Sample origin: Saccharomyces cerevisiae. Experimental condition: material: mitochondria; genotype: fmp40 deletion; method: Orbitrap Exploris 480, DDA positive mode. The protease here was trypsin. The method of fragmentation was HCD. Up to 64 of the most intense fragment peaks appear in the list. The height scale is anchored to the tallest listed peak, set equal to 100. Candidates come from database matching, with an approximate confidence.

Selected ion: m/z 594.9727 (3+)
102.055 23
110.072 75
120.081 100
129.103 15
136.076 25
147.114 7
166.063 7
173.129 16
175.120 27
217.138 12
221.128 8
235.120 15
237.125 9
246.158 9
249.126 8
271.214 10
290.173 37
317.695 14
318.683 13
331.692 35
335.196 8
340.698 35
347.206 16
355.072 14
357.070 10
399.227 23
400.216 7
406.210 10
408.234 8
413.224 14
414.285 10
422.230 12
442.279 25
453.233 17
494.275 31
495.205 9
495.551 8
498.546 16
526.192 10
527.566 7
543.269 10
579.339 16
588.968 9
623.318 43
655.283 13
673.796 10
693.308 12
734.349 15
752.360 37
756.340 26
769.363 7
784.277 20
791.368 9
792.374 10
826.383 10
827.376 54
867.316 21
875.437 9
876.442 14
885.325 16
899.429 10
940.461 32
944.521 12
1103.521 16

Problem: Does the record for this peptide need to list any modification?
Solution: The answer is no.

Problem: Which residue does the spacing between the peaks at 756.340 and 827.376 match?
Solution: The gap comes to 71.036. The residue that fits is alanine (A), residue mass 71.037.

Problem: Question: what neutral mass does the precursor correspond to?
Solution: 1781.896 Da, which is the difference m/z − 1.00728 multiplied by 3.

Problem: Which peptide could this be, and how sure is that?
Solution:
- RATIHTYLATSDMFR (confidence 99%)

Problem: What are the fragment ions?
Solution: 175.120: y1; 453.233: y3; 756.340: y6; 827.376: y7; 940.461: y8; 1103.521: y9; 442.279: b4; 579.339: b5; 290.173: b5^2; 340.698: b6^2; 422.230: b7^2; 331.692: b6-H2O^2; 413.224: b7-H2O^2; 414.285: a4; 588.968: p-H2O^3; 110.072: Imm-H; 120.081: Imm-F; 136.076: Imm-Y

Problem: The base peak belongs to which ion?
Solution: Peak m/z 120.081 -> Imm-F: the immonium ion of phenylalanine.